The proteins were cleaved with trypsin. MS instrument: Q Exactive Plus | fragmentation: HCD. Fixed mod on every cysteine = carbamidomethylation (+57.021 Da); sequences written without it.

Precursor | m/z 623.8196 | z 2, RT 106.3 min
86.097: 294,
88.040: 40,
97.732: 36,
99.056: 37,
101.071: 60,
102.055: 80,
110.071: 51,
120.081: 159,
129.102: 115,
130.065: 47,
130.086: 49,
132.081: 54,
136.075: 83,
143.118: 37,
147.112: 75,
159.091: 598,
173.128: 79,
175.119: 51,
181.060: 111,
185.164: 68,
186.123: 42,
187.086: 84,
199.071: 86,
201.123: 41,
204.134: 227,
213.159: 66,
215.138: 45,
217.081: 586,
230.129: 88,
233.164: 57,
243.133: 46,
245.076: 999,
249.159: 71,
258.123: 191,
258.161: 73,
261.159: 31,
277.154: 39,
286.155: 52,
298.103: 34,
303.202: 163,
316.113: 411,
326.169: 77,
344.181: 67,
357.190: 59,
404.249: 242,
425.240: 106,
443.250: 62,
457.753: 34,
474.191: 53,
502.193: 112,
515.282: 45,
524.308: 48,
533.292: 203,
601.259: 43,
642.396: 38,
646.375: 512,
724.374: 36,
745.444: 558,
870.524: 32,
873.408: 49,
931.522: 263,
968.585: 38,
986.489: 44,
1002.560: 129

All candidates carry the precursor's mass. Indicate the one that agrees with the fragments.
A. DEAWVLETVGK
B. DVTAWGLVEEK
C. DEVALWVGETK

Candidate A. Count of matched b and y ions: 13 for A, 1 for B and 4 for C.

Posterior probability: 99%
Ion assignments: 86.10 Imm-L/I; 88.04 a1; 102.06 Imm-E; 129.10 y1-H2O; 130.09 y1-NH3; 147.11 y1; 159.09 Imm-W; 173.13 TV-CO internal; 185.16 VL-CO internal; 186.12 y2-H2O; 201.12 TV internal; 204.13 y2; 213.16 VL internal; 215.14 LE-CO internal; 217.08 a2; 230.13 AW-CO internal; 243.13 LE internal; 245.08 b2; 258.12 AW internal; 258.16 WV-CO internal; 286.16 WV internal; 298.10 b3-H2O; 303.20 y3; 316.11 b3; 326.17 LET-H2O internal; 344.18 LET internal; 357.19 AWV internal; 404.25 y4; 443.25 VLET internal; 457.75 y8-NH3^2+; 502.19 b4; 515.28 y5-H2O; 533.29 y5; 601.26 b5; 646.38 y6; 745.44 y7; 931.52 y8; 1002.56 y9